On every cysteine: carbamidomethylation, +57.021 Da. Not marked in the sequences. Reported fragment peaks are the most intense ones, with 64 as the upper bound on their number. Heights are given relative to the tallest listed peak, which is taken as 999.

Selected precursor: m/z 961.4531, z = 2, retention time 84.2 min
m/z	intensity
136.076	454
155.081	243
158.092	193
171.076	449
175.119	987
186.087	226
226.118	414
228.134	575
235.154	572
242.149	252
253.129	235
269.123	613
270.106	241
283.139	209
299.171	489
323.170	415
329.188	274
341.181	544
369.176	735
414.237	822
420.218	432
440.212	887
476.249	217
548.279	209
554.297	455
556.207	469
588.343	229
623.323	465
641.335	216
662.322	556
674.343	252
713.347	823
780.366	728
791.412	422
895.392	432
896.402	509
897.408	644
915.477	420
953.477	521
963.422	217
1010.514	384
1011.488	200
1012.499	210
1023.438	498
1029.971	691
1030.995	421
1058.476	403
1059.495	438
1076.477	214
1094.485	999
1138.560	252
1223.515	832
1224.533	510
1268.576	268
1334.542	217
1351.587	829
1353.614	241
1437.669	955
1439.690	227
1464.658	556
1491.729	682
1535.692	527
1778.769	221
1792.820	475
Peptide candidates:
  QGTVALQEAQDTMQGTSR isolated at M+1 (tentative)
  Q[Deamidated]GTVALQEAQDTMQGTSR (speculative)
Organism: Homo sapiens
Observed mass: 1920.892 Da (M+1 peak)
Explained peaks for the first candidate:
m/z 158.092: a2
m/z 175.119: y1
m/z 186.087: b2
m/z 269.123: b3-H2O
m/z 270.106: b3-NH3
m/z 369.176: b4-NH3
m/z 420.218: y4
m/z 440.212: b5-NH3
m/z 548.279: y5
m/z 780.366: y7
m/z 895.392: y8
m/z 896.402: y8+i
m/z 1023.438: y9
m/z 1076.477: y10-H2O
m/z 1094.485: y10
m/z 1223.515: y11
m/z 1334.542: y12-NH3
m/z 1351.587: y12
m/z 1464.658: y13
m/z 1535.692: y14
m/z 1792.820: y17

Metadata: The sample analysed here came from Homo sapiens. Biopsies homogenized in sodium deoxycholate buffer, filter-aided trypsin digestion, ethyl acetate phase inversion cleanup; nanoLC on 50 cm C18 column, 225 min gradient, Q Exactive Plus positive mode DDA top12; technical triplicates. The sample: material: colon mucosa biopsy; clinical group: rheumatoid arthritis, gastrointestinal healthy; method: label-free LC-MS/MS, Q Exactive Plus, positive DDA. Proteins were cut into peptides with trypsin. Fragmentation type: HCD.